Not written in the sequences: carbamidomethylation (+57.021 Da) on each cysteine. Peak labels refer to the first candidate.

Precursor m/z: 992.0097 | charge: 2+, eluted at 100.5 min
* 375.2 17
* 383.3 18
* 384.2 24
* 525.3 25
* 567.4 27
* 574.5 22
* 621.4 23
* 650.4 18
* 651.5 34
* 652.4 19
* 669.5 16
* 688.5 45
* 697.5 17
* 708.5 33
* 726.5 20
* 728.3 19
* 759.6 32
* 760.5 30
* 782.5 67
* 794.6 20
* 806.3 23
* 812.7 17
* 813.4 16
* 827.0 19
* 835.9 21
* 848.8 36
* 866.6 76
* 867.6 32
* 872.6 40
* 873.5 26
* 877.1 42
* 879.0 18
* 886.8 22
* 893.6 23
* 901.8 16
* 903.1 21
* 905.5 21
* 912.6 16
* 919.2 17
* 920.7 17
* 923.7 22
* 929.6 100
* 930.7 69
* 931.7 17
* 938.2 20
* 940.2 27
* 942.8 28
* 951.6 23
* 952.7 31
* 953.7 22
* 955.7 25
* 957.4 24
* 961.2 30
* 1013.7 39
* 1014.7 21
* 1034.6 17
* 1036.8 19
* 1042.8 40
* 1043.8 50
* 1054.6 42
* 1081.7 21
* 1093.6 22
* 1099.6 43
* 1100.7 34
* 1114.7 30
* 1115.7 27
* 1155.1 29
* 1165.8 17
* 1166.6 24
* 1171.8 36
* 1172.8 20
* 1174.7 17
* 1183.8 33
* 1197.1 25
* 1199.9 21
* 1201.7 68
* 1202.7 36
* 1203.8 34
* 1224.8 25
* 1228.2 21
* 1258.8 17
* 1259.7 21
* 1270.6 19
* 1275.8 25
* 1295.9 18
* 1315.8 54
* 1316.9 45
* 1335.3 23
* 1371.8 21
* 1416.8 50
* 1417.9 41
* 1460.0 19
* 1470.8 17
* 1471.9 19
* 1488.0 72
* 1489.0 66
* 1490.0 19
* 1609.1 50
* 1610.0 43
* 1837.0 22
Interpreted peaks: y5 at 621.4, y6 at 708.5, y8 at 866.6, y9 at 1013.7, y10 at 1114.7, y11 at 1201.7, y13 at 1371.8, b5 at 525.3, b7 at 669.5, b8 at 782.5, b12 at 1174.7, b13 at 1275.8, b18 at 1837.0, b7-H2O at 651.5, b13-NH3 at 1258.8, y8 iso1 at 867.6, y9 iso1 at 1014.7, y11 iso1 at 1202.7
Candidate: (-17.03)-QAIQTSGISTFGTSFVDIK
Match probability: 0.99
Modifications: cyclisation to pyroglutamate on the N-terminus | Chemical formula: C89H139N21O30 | Explained intensity: 20% | Cleavages seen: 11 of 18 | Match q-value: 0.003 | Source protein: Large ribosomal subunit protein bL9 (rplI, Q5ZZP2) | Residues: 110-128 | Observed mass: 1982.005 Da | Stretches of unproven order: Q1-T5, F15-I18

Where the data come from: Species in the dataset: Mesomycoplasma hyopneumoniae 232 and Mycoplasma feriruminatoris. Protease: trypsin. Fragmentation by CID; spectra measured on LTQ Orbitrap Velos. MS2 resolution: low (0.5 m/z tolerance).